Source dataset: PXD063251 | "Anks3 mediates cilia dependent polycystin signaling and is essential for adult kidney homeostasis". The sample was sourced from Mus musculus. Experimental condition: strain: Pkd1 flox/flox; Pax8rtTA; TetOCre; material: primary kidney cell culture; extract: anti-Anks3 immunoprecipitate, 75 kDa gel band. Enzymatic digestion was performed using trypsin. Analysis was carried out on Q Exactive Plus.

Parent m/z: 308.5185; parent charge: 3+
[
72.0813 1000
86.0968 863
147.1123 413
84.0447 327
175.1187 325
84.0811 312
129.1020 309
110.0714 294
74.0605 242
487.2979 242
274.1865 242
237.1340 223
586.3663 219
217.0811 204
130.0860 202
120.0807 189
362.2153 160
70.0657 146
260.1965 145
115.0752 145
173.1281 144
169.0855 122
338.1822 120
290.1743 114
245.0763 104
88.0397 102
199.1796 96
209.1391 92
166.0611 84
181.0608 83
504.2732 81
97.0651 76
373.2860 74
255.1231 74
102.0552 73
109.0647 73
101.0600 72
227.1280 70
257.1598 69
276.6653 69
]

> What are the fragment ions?
imm V	72.0813
y1	175.1187
imm H	110.0714
a1	74.0605
y5	487.2979
y2	274.1865
y6	586.3663
y7^2	362.2153
a2	173.1281
b3	338.1822
y2-NH3	257.1598

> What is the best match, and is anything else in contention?
TVHVGGVVR
Certainty: near certain, 99%
Other candidates: -

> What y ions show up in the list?
y1, y2, y5, y6 and y7.